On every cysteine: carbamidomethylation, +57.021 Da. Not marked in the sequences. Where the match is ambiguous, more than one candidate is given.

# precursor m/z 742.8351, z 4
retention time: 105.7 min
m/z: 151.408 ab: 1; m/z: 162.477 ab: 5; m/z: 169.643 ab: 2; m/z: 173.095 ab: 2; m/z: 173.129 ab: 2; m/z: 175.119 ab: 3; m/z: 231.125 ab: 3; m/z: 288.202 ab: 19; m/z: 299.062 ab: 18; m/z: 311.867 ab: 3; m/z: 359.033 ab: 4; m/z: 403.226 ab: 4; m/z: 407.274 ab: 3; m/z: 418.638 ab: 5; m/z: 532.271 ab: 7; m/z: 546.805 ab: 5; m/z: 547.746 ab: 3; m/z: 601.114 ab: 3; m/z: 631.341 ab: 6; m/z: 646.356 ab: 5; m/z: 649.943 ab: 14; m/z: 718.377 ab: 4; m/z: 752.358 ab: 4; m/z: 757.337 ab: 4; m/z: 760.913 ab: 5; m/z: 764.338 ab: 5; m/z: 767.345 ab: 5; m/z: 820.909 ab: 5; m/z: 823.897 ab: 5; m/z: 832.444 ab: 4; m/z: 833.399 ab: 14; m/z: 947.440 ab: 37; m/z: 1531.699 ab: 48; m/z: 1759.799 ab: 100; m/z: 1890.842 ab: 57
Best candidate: KHGAYGKNDCEASLIDMMNDSVEDLR
Confidence in the match: good
Alternatives: nothing close
Calculated monoisotopic mass: 2967.3161 Da
Mass error: -1.6 ppm
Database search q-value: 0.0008
Protein: Glutathione S-transferase (GST Pi, Q1G1Y5)
Precursor neutral mass: 2967.311 Da
Ions assigned:
175.119,y1
288.202,y2
403.226,y3
532.271,y4
631.341,y5
718.377,y6
757.337,b14-18^2
767.345,y13-17^2
833.399,y7
947.440,y8
1531.699,b14
1759.799,b16
1890.842,b17

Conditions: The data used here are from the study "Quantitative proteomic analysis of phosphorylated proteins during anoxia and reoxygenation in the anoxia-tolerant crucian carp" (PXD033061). Derived from Carassius carassius. Sample conditions: material: brain; extract: phosphopeptides (TiO2 enrichment). The proteins were cleaved with trypsin. Instrument used: Q Exactive.